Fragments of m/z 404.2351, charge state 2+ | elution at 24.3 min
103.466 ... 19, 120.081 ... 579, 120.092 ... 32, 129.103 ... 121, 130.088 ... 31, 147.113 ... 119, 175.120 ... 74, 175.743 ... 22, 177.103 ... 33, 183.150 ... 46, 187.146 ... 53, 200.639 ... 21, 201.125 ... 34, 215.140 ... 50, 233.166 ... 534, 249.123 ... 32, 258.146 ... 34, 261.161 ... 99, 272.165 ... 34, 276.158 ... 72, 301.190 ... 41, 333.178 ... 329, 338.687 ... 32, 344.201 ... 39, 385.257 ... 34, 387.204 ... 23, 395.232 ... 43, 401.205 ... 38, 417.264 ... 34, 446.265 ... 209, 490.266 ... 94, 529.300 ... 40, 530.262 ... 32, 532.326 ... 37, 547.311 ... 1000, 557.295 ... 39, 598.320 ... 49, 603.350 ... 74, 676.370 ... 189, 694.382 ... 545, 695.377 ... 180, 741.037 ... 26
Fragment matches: 547.311 [y5+] | 120.081 [imm. F] | 694.382 [y6+] | 233.166 [a2+] | 333.178 [y3+] | 446.265 [y4+] | 676.370 [y6-H2O+] | 129.103 [y1-H2O+] | 147.113 [y1+] | 261.161 [b2+] | 276.158 [y2+] | 187.146 [int TI-CO] | 215.140 [int TI] | 395.232 [prec-H2O++] | 529.300 [y5-H2O+] | 344.201 [b3-H2O+] | 401.205 [int TIGE] | 532.326 [b5+] | 272.165 [int TIG] | 258.146 [y2-H2O+] | 338.687 [y6-H2O++] | 249.123 [int FT] | 130.088 [y1-NH3+]
Match: LFTIGEK
Estimated confidence: 0.99
Formula: C38H62N8O11; Calculated mass: 806.4538 Da; Intensity explained: 82%; Bond coverage: 6 of 6; Precursor neutral mass: 806.456 Da; Order not fixed by the main ion series: none

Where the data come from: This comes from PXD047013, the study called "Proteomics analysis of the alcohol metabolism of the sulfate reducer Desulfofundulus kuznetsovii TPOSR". Species: Desulfofundulus sp. TPOSR. Sample details: strain: TPOSR (DSM 110707); genome: GCF_011393055.1; material: cells; treatment: lactate (20 mM) as electron donor; time: mid-exponential phase. Cleaved with trypsin. Instrument used: Orbitrap Exploris 480. Fragmentation used: HCD.